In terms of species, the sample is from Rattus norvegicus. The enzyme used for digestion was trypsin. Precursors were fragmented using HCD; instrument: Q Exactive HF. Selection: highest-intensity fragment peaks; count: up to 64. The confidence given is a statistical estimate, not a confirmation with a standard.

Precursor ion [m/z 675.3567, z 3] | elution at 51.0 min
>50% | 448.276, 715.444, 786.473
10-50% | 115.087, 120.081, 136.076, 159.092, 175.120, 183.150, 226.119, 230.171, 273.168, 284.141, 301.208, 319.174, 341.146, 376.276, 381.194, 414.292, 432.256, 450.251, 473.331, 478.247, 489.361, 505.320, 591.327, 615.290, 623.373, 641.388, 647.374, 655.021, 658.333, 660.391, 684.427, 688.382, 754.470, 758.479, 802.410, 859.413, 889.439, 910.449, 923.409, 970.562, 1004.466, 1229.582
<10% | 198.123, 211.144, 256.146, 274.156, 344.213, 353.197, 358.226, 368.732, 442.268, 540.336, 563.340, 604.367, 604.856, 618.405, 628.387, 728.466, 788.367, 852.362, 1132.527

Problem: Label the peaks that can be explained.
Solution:
* 120.08 = immonium F
* 159.09 = immonium W
* 175.12 = y1
* 230.17 = cleaved tag
* 344.21 = b1
* 540.34 = b3
* 623.37 = b4-H2O
* 641.39 = b4
* 754.47 = b5
* 788.37 = y6-CH4SO
* 852.36 = y6
* 859.41 = y7-CH4SO
* 923.41 = y7
* 970.56 = b7-H2O

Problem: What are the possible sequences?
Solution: (tmt)-NPVTIFSLATNEM(ox)WR
Estimated confidence: 99%

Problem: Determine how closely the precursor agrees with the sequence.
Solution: A theoretical m/z of 675.3539 puts the error at +4.1 ppm.

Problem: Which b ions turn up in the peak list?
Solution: b1, b3, b4 and b5.

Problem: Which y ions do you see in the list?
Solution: y1, y6 and y7.